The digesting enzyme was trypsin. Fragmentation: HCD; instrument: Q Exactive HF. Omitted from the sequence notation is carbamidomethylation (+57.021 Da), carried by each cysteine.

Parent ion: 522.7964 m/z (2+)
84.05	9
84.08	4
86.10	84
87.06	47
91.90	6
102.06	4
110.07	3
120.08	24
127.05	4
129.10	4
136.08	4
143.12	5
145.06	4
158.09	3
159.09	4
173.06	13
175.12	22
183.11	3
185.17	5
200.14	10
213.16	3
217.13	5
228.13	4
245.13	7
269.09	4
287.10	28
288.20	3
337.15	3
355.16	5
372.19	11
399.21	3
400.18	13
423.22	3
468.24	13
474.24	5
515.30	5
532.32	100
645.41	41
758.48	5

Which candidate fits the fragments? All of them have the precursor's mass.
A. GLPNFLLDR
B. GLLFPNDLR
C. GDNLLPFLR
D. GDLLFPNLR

GDNLLPFLR, labeled C.

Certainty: 99%
Peak identities: 175.12 -> y1 | 288.20 -> y2 | 532.32 -> y4 | 645.41 -> y5 | 758.48 -> y6 | 173.06 -> b2 | 287.10 -> b3 | 400.18 -> b4 | 158.09 -> y1-NH3 | 515.30 -> y4-NH3 | 269.09 -> b3-H2O | 145.06 -> a2 | 372.19 -> a4 | 200.14 -> int(NL-CO) | 217.13 -> int(PF-CO) | 228.13 -> int(NL) | 245.13 -> int(PF) | 86.10 -> immonium L/I | 87.06 -> immonium N | 120.08 -> immonium F